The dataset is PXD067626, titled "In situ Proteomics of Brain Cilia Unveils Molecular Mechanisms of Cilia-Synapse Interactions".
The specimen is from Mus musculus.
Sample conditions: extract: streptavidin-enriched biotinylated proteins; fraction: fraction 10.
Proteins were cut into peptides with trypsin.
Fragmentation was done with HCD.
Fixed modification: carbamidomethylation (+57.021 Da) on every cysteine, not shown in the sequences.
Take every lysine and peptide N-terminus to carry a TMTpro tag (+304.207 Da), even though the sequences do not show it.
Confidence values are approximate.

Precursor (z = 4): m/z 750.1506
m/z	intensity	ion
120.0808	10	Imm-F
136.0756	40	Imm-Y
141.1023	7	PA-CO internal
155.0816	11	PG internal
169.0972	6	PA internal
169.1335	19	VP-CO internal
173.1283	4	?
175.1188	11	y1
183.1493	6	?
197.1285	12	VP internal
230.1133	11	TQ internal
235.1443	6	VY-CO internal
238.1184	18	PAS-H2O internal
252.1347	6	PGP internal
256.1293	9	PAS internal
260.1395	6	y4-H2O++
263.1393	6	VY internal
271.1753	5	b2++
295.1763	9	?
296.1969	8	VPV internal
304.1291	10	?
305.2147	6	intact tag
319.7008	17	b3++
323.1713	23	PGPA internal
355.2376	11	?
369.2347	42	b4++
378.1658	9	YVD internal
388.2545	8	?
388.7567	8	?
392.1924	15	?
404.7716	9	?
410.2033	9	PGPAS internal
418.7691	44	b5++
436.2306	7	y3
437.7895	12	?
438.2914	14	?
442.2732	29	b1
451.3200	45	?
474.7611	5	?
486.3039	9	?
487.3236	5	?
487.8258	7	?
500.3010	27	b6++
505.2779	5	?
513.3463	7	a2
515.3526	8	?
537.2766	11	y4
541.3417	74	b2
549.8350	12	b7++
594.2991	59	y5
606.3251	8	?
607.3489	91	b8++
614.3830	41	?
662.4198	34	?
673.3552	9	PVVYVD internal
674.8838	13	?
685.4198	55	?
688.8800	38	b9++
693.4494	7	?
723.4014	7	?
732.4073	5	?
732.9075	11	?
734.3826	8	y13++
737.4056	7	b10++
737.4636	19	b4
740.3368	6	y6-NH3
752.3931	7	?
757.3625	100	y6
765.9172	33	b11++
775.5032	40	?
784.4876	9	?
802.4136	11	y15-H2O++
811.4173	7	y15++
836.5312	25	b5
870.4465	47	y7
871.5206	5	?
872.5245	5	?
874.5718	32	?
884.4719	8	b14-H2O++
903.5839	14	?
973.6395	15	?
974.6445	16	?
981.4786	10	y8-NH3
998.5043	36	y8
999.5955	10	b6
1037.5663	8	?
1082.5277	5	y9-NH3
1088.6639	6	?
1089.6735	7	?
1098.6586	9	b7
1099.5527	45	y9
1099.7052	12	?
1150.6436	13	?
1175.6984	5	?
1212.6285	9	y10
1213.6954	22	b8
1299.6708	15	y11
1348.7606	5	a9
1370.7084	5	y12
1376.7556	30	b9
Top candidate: HVPVVYVDYPGPASLTQIYGTFNR (99%)
Calculated mass: 2996.5721 Da; Mass error: +0.4 ppm; Source protein: Cytoplasmic dynein 1 heavy chain 1 (Dync1h1, Q9JHU4); Residues: 2728-2751; Species: Mus musculus; Measured neutral mass: 2996.573 Da; Order not shown by the fragments: F22-N23